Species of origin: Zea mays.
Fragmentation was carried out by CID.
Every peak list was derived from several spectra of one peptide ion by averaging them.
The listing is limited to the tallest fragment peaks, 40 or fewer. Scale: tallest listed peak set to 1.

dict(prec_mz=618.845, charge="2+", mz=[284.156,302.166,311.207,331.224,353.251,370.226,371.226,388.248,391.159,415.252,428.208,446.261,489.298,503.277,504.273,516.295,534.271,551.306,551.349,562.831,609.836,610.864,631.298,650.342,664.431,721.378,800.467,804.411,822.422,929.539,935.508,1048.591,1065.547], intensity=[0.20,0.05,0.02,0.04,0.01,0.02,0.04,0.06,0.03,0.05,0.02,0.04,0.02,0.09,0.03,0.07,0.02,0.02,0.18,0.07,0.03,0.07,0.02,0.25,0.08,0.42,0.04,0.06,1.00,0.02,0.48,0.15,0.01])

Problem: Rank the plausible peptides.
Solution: TSLLTAFDQLK (confidence 99%)

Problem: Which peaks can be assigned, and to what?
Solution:
388.248 → y3
503.277 → y4
650.342 → y5
721.378 → y6
822.422 → y7
935.508 → y8
1048.591 → y9
302.166 → b3
415.252 → b4
516.295 → b5
371.226 → y3-NH3
804.411 → y7-H2O
284.156 → b3-H2O
609.836 → precursor-H2O++
391.159 → internal FDQ
504.273 → y4 iso1

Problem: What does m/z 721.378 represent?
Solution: Peak at m/z 721.378, assigned y6: the last 6 residues (AFDQLK), charge 1+.

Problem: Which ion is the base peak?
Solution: Identity of m/z 822.422: y7 - the last 7 residues (TAFDQLK), charge 1+.